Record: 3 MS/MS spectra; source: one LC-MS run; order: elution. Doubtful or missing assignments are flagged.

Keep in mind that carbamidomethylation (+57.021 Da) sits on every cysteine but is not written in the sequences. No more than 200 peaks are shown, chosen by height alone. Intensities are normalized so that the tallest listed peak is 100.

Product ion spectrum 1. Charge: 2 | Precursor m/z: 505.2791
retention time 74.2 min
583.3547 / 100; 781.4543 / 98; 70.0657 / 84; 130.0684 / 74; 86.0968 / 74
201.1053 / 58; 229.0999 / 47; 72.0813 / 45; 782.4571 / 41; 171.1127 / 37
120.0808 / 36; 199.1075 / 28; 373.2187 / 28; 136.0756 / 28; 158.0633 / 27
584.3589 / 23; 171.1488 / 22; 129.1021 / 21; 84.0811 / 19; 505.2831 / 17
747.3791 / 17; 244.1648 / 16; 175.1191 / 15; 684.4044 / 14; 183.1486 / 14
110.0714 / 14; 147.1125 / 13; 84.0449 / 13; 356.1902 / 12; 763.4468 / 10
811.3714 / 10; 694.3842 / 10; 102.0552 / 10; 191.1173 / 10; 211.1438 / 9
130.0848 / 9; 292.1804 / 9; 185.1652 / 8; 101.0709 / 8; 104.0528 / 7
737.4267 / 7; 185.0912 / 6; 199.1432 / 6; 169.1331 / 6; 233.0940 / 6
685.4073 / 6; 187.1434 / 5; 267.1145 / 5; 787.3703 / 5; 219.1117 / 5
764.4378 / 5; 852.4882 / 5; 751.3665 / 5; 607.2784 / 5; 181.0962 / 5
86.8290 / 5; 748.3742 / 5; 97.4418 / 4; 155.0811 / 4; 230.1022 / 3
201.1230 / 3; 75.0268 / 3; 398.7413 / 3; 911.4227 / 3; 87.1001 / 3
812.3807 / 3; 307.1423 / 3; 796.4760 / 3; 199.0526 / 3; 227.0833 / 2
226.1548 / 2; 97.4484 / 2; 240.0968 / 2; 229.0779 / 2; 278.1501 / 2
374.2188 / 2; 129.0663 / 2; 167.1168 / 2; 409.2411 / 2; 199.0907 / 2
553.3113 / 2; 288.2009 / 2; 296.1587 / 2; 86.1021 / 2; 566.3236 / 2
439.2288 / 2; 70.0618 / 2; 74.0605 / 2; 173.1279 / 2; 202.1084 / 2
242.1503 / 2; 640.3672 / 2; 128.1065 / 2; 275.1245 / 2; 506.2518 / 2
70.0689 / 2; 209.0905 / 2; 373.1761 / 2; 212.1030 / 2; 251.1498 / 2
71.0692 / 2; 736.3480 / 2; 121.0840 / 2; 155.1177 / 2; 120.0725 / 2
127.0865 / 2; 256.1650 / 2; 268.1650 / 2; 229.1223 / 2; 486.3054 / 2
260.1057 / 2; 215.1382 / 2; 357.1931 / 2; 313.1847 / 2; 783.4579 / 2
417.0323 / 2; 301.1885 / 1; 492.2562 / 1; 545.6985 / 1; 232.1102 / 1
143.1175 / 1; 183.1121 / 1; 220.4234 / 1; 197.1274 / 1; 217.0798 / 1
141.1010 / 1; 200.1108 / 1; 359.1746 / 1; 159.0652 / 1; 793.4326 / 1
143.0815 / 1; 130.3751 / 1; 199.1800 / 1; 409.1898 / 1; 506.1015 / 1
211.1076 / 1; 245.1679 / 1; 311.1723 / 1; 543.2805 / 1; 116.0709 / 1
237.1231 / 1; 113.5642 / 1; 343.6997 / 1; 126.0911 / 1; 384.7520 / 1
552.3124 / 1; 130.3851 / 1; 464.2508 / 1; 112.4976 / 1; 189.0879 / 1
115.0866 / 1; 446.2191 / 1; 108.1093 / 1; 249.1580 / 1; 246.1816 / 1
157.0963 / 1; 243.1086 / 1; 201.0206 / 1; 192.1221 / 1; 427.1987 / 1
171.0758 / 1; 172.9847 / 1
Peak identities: 175.1191 is y1+ | 373.2187 is y3+ | 486.3054 is y4+ | 583.3547 is y5+ | 292.1804 is y5++ | 684.4044 is y6+ | 781.4543 is y7+ | 852.4882 is y8+ | 158.0633 is b1+ | 229.0999 is b2+ | 427.1987 is b4+ | 356.1902 is y3-NH3+ | 566.3236 is y5-NH3+ | 763.4468 is y7-H2O+ | 764.4378 is y7-NH3+ | 409.1898 is b4-H2O+ | 130.0684 is a1+ | 201.1053 is a2+ | 171.1127 is int. PT-CO | 181.0962 is int. PT-H2O | 183.1486 is int. PI-CO | 199.1075 is int. PT | 211.1438 is int. PI | 278.1501 is int. PTP-H2O | 296.1587 is int. PTP | 409.2411 is int. PTPI | 70.0657 is immonium P | 74.0605 is immonium T | 86.0968 is immonium L/I | 104.0528 is immonium M | 71.0692 is immonium P isotope | 87.1001 is immonium L/I isotope | 159.0652 is b1+ isotope | 200.1108 is int. PT isotope | 202.1084 is a2+ isotope | 230.1022 is b2+ isotope | 357.1931 is y3-NH3+ isotope | 374.2188 is y3+ isotope | 584.3589 is y5+ isotope | 685.4073 is y6+ isotope | 782.4571 is y7+ isotope | 783.4579 is y7+ 2nd isotope
Top hit: (+26.02)-MAPTPIPTR
P(correct): 80%

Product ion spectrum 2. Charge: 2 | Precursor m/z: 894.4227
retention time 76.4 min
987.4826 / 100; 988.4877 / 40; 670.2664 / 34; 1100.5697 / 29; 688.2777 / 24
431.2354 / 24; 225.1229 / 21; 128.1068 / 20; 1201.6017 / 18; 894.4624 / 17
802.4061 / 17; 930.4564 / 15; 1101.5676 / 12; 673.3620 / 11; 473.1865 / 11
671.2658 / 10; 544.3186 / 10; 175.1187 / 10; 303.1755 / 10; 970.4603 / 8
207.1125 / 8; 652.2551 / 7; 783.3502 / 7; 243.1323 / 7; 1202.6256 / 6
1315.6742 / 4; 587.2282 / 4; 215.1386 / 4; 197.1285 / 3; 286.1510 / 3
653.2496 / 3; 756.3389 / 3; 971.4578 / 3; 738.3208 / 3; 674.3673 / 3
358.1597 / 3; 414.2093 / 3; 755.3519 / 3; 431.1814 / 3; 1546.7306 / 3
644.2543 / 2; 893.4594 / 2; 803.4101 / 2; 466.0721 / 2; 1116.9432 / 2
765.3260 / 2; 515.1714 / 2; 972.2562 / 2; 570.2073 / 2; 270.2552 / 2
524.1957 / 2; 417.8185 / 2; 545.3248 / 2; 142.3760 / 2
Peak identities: 175.1187 is y1+ | 303.1755 is y2+ | 431.2354 is y3+ | 544.3186 is y4+ | 673.3620 is y5+ | 802.4061 is y6+ | 930.4564 is y7+ | 987.4826 is y8+ | 1100.5697 is y9+ | 1201.6017 is y10+ | 243.1323 is b2+ | 358.1597 is b3+ | 473.1865 is b4+ | 587.2282 is b5+ | 688.2777 is b6+ | 286.1510 is y2-NH3+ | 414.2093 is y3-NH3+ | 970.4603 is y8-NH3+ | 225.1229 is b2-H2O+ | 570.2073 is b5-NH3+ | 670.2664 is b6-H2O+ | 783.3502 is b7-H2O+ | 128.1068 is a1+ | 215.1386 is a2+ | 545.3248 is y4+ isotope | 671.2658 is b6-H2O+ isotope | 674.3673 is y5+ isotope | 803.4101 is y6+ isotope | 971.4578 is y8-NH3+ isotope | 988.4877 is y8+ isotope | 1101.5676 is y9+ isotope
Top hit: (+42.01)-LSDDNTIGQEEIQQR
P(correct): 80%

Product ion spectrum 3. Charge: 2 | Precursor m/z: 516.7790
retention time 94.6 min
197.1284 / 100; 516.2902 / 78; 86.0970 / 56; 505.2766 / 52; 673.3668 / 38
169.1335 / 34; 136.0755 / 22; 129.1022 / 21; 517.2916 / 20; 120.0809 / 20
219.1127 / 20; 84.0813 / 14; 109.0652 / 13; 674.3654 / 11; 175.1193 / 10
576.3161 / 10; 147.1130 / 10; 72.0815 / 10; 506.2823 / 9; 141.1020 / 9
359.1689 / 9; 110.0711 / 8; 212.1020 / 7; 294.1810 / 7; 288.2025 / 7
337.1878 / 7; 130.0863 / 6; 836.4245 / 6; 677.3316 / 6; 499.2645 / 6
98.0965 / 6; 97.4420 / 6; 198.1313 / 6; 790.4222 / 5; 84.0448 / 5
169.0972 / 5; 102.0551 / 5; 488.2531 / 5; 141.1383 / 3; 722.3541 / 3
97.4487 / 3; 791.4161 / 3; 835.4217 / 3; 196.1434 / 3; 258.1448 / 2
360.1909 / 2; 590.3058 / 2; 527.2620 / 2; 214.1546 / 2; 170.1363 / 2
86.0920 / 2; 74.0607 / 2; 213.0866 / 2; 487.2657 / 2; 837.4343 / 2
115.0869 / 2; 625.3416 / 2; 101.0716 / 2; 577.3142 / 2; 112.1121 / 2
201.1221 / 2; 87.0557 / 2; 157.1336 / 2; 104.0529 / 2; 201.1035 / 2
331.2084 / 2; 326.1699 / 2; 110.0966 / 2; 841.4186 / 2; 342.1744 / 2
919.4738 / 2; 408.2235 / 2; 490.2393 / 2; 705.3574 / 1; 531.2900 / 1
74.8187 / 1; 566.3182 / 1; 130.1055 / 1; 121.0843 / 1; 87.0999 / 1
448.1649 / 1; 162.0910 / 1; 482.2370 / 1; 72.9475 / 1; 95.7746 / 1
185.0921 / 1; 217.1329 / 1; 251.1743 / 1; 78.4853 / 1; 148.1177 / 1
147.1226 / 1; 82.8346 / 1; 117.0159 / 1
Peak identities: 147.1130 is y1+ | 294.1810 is y2+ | 408.2235 is y3+ | 505.2766 is y4+ | 576.3161 is y5+ | 673.3668 is y6+ | 337.1878 is y6++ | 836.4245 is y7+ | 197.1284 is b2+ | 360.1909 is b3+ | 625.3416 is b6+ | 129.1022 is y1-H2O+ | 130.0863 is y1-NH3+ | 487.2657 is y4-H2O+ | 488.2531 is y4-NH3+ | 722.3541 is b7-NH3+ | 112.1121 is a1+ | 169.1335 is a2+ | 141.1020 is int. PA-CO | 169.0972 is int. PA | 212.1020 is int. PN | 359.1689 is int. PNF | 527.2620 is int. PAPNF | 84.0813 is immonium K-NH3 | 86.0970 is immonium L/I | 87.0557 is immonium N | 120.0809 is immonium F | 136.0755 is immonium Y | 87.0999 is immonium L/I isotope | 121.0843 is immonium F isotope | 130.1055 is y1-H2O+ isotope | 148.1177 is y1+ isotope | 170.1363 is a2+ isotope | 198.1313 is b2+ isotope | 506.2823 is y4+ isotope | 577.3142 is y5+ isotope | 674.3654 is y6+ isotope | 837.4343 is y7+ isotope
Top hit: (+26.02)-IGYPAPNFK
P(correct): 75%

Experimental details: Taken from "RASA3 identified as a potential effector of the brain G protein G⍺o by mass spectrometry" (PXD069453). Sample: Mus musculus. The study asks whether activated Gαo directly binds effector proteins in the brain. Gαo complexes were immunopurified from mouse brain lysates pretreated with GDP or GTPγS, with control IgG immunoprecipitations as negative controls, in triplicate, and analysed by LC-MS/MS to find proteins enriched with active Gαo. Whole brain lysate pretreated with GDP or GTPγS; anti-Gαo or control IgG crosslinked-bead IP; short SDS-PAGE gel plug, in-gel trypsin digestion; nanoACQUITY UPLC C18, Q Exactive Plus DDA HCD. The sample: material: whole brain lysate immunoprecipitate; treatment: anti-Gαo IP, GTPγS; dose: 100 µM nucleotide; extract: gel plug in-gel tryptic digest. The digest was prepared with trypsin. Fragment spectra were generated by HCD and measured on Q Exactive Plus.